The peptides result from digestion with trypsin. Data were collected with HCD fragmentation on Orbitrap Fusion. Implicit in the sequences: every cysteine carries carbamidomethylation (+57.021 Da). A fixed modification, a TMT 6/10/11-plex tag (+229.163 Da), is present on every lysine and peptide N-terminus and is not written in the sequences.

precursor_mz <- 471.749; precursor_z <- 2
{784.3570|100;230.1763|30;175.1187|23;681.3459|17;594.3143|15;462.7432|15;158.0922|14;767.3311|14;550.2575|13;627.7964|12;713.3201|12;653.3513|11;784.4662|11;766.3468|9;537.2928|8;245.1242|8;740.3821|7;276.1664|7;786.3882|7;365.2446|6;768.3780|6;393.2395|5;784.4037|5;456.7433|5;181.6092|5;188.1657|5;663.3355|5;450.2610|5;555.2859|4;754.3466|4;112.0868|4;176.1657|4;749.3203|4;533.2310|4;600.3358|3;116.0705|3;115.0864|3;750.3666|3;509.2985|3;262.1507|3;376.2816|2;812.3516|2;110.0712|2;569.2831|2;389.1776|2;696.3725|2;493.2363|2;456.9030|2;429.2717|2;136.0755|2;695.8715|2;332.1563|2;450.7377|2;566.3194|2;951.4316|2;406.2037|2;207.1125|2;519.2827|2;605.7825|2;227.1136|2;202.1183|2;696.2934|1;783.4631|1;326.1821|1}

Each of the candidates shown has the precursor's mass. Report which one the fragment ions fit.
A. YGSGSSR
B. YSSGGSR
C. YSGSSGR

Candidate A: YGSGSSR. b and y ions matched: 11 for A, 6 for B and 6 for C.

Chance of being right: 0.98
Explained peaks: 112.09 imm. R-NH3, 136.08 imm. Y, 158.09 y1-NH3, 175.12 y1, 245.12 y2-NH3, 262.15 y2, 332.16 y3-NH3, 365.24 a1, 389.18 y4-NH3, 393.24 b1, 406.20 y4, 450.26 b2, 462.74 prec-H2O++, 493.24 y5, 509.30 a3, 519.28 b3-H2O, 533.23 y6-NH3, 537.29 b3, 550.26 y6, 566.32 a4, 594.31 b4, 653.35 a5, 663.34 b5-H2O, 681.35 b5, 740.38 a6, 750.37 b6-H2O, 768.38 b6